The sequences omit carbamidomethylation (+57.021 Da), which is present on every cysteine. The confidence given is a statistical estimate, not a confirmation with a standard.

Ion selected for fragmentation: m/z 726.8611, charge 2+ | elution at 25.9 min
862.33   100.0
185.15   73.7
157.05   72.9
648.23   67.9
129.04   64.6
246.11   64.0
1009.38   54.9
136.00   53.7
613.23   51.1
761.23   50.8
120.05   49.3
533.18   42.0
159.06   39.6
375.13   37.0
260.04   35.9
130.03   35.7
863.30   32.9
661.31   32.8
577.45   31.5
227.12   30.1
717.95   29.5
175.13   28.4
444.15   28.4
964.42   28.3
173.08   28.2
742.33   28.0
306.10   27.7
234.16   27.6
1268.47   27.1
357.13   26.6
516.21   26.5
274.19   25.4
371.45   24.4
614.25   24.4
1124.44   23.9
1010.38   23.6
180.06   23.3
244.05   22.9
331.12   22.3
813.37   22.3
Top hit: LASGDFTIDQVMR
Assignment confidence: confident
Close rivals: none
Mods: none
Elemental formula: C62H101N17O21S
Mass error: -0.1 ppm
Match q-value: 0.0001
Peak annotations:
* 862.33 = y7
* 185.15 = b2
* 157.05 = a2
* 648.23 = y5
* 1009.38 = y8
* 761.23 = y6
* 120.05 = Imm-F
* 533.18 = y4
* 863.30 = y7 M+1
* 717.95 = precursor-H2O 2+
* 175.13 = y1
* 444.15 = b5
* 306.10 = y2
* 1268.47 = y11
* 516.21 = y4-NH3
* 1124.44 = y9
* 1010.38 = y8 M+1
* 244.05 = a3

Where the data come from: The study's record names Drosophila melanogaster and Homo sapiens. Sample conditions: strain: S2. Protease for the digest: trypsin. Mass spectrometer: Orbitrap Fusion. Low-resolution MS/MS; allow 0.5 m/z on fragment masses.